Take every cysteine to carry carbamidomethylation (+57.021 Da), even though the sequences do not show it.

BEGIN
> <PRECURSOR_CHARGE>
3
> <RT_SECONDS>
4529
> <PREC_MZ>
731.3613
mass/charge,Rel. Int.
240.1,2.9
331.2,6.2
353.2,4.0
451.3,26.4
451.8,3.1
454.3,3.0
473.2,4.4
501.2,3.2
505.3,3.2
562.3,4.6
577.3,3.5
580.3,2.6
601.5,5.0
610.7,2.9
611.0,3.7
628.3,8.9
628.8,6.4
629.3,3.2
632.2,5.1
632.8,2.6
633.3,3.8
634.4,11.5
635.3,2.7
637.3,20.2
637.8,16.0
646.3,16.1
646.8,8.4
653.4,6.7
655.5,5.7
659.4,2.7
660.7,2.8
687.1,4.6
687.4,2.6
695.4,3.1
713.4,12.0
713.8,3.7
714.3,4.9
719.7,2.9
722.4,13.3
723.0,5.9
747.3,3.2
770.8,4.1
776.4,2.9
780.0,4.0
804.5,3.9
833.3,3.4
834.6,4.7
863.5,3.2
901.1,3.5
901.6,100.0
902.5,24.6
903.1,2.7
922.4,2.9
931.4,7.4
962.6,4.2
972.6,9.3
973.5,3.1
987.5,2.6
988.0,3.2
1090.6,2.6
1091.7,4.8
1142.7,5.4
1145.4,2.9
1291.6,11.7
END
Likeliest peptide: AFNGDKPMSANSAPGIGFVSPK
Probability: 90%
Not ruled out: none found
Monoisotopic mass: 2191.0732 Da
Precursor error: -5.1 ppm
Bonds covered: 8 of 21
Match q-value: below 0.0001
From protein: Uncharacterized protein (AB1Y20_012896, A0AB34IKL9)
Protein's organism: Prymnesium parvum
Measured neutral mass: 2191.062 Da
Marked peaks:
331.2,y3
451.3,y9^2+
505.3,b5
577.3,y5
634.4,y6
635.3,y6 isotope
637.3,b13-H2O^2+
646.3,b13^2+
713.4,b7-NH3
780.0,b16^2+
804.5,y8
901.6,y9
902.5,y9 isotope
972.6,y10
973.5,y10 isotope
987.5,y20^2+
1291.6,b13

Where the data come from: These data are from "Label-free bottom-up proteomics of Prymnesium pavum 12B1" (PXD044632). Sample: Prymnesium parvum. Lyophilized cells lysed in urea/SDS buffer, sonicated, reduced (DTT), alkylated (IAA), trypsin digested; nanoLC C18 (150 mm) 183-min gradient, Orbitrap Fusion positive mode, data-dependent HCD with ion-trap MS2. Sample conditions: strain: 12B1; material: lyophilized cell pellet; extract: tryptic peptides (urea/SDS lysate). Cleavage enzyme: trypsin. How were the spectra acquired? On Orbitrap Fusion, using CID. Expect fragment mass errors of up to 0.5 m/z.